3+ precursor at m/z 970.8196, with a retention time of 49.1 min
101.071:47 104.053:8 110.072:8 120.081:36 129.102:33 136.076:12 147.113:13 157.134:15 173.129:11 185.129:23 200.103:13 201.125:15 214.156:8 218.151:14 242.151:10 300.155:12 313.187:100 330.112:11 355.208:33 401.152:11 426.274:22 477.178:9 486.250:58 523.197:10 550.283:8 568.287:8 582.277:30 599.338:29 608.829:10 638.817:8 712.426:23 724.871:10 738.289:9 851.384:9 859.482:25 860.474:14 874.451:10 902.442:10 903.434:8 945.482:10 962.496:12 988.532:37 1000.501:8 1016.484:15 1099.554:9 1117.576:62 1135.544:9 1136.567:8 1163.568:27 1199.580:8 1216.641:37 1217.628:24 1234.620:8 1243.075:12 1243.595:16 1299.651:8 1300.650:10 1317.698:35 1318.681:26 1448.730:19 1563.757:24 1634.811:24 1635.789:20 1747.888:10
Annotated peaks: 313.187 b3 | 1117.576 y9 | 486.250 y4 | 101.071 imm Q | 988.532 y8 | 1216.641 y10 | 120.081 imm F | 1317.698 y11 | 355.208 y3 | 129.102 y1-H2O | 599.338 y5 | 1163.568 b10 | 859.482 y7 | 1563.757 y13 | 1634.811 y14 | 712.426 y6 | 185.129 b2 | 426.274 b4 | 1448.730 y12 | 1016.484 b9 | 201.125 y2-NH3 | 157.134 a2 | 218.151 y2 | 147.113 y1 | 200.103 internal AQ | 1243.075 y21²⁺ | 300.155 internal LAD | 523.197 internal NM[+15.9949]NF | 1747.888 y15 | 1300.650 y11-NH3 | 608.829 y10²⁺ | 902.442 b8 | 242.151 internal QL | 724.871 y12²⁺ | 874.451 y15²⁺ | 1135.544 y19²⁺ | 477.178 internal SQNM[+15.9949] | 1099.554 y9-H2O | 214.156 internal QL-CO | 104.053 imm M | 110.072 imm H | 1199.580 y20²⁺ | 550.283 y9-H2O²⁺
ID: IAQLSQNM[+15.9949]NFLADMTVEEFLIMHAK - 99%
Modified residues: oxidation on M8; Chemical formula: C128H204N32O39S3; Monoisotopic mass: 2909.4126 Da; Intensity explained: 78%; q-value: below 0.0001; Protein match: ABC transporter ATPase subunit (MMP0272, Q6M0J8); Position in protein: 83-107

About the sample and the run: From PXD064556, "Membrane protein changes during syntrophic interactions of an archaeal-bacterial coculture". The study covers Nitratidesulfovibrio vulgaris str. Hildenborough and Methanococcus maripaludis S2. Sample conditions: treatment: monoculture; material: whole cells; medium: CCMA medium, anaerobic, 37 °C; time: stationary phase. enzyme=trypsin. Acquisition: HCD on Orbitrap Exploris 480.